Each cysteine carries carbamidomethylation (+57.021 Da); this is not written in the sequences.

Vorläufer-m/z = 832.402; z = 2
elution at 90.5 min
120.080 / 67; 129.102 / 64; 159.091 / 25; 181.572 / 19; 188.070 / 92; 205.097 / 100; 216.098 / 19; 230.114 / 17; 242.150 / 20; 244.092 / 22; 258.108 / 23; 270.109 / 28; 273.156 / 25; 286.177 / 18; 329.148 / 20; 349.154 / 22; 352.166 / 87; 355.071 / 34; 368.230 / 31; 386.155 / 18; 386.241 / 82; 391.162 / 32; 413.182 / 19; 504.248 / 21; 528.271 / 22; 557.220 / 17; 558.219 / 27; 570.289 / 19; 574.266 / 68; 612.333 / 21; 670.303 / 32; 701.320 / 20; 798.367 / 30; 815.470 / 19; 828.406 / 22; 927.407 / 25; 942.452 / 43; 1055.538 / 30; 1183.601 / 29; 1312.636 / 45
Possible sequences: {"SGKLPESENLQEFW": "99%"}
Mods: none
Formula: C75H110N18O25
Monoisotopic mass: 1662.7890 Da
Explained intensity: 57%
Cleavages seen: 9 of 13
Protein's organism: Homo sapiens
Observed mass: 1662.789 Da
Assigned peaks: 205.097 -> y1+; 352.166 -> y2+; 386.241 -> b4+; 120.080 -> immonium F; 1312.636 -> b12+; 942.452 -> b9+; 670.303 -> internal PESENL; 368.230 -> b4-H2O+; 1055.538 -> b10+; 1183.601 -> b11+; 159.091 -> immonium W; 273.156 -> b3+; 258.108 -> internal QE; 528.271 -> b10++; 244.092 -> internal EN; 828.406 -> b8+; 612.333 -> b6+; 242.150 -> internal LQ; 216.098 -> internal EN-CO; 230.114 -> internal QE-CO; 557.220 -> internal PESEN

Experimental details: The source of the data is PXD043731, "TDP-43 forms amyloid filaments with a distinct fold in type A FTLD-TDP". The sample derives from Homo sapiens. The enzyme used for digestion was chymotrypsin. These are HCD spectra acquired on Orbitrap Eclipse.